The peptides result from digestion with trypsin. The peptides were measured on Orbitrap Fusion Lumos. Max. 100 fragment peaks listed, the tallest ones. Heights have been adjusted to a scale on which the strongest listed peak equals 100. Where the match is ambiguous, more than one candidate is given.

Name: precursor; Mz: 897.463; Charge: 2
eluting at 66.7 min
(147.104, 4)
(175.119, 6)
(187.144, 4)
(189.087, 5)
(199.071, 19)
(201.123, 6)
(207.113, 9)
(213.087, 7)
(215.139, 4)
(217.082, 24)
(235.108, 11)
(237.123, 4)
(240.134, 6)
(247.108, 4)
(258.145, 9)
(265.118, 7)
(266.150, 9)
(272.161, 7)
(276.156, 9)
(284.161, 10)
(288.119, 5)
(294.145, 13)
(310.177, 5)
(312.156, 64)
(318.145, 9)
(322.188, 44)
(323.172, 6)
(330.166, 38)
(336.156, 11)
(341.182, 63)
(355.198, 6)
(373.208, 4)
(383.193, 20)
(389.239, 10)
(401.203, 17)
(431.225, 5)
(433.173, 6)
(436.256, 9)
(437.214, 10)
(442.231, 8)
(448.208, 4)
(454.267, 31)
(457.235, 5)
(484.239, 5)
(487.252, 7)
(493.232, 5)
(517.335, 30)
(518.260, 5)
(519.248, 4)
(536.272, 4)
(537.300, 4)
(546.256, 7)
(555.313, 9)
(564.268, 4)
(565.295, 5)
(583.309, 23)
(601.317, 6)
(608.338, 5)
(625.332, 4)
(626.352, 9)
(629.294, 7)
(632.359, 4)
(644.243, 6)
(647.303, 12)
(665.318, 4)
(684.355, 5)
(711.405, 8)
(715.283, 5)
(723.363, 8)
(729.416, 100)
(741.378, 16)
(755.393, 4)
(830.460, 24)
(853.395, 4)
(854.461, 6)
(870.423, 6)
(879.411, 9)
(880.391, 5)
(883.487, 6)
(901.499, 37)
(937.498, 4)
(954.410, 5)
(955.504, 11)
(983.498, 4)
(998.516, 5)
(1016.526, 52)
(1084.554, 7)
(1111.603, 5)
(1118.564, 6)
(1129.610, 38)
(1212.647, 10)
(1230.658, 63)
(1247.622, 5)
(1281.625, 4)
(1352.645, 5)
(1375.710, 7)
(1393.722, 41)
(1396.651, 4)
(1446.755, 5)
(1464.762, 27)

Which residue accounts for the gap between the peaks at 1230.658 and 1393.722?
The spacing comes out at 163.064. That corresponds to tyrosine (Y), residue mass 163.063.

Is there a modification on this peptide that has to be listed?
Modifications to report: none.

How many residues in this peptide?
The peptide has 16 residues.

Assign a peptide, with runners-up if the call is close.
ESIAYTLDATPDKIEK
Confidence in the match: firm

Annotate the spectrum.
m/z 187.144: internal TL-CO
m/z 189.087: a2
m/z 199.071: b2-H2O
m/z 201.123: internal SI
m/z 207.113: internal AY-CO
m/z 213.087: internal PD
m/z 215.139: internal TL
m/z 217.082: b2
m/z 235.108: internal AY
m/z 237.123: internal YT-CO
m/z 247.108: internal YT-H2O
m/z 258.145: y2-H2O
m/z 265.118: internal YT
m/z 272.161: internal SIA
m/z 276.156: y2
m/z 288.119: internal DAT
m/z 312.156: b3-H2O
m/z 318.145: internal AYT-H2O
m/z 330.166: b3
m/z 336.156: internal AYT
m/z 341.182: internal PDK
m/z 373.208: a4
m/z 383.193: b4-H2O
m/z 389.239: y3
m/z 401.203: b4
m/z 442.231: internal TPDK
m/z 454.267: internal PDKI
m/z 493.232: internal YTLD
m/z 517.335: y4
m/z 536.272: a5
m/z 546.256: b5-H2O
m/z 564.268: b5
m/z 583.309: internal PDKIE
m/z 632.359: y5
m/z 647.303: b6-H2O
m/z 665.318: b6
m/z 711.405: y6-H2O
m/z 729.416: y6
m/z 830.460: y7
m/z 883.487: y8-H2O
m/z 901.499: y8
m/z 998.516: y9-H2O
m/z 1016.526: y9
m/z 1111.603: y10-H2O
m/z 1129.610: y10
m/z 1212.647: y11-H2O
m/z 1230.658: y11
m/z 1375.710: y12-H2O
m/z 1393.722: y12
m/z 1446.755: y13-H2O
m/z 1464.762: y13
Probable second peptide in the scan: YDNHNAPAAIEVDEAANRDPAFYK (3+, m/z 897.75): y2 310.177, y5 625.332, b5 644.243, b6 715.283, b9 954.410, y11 1281.625, y12 1396.651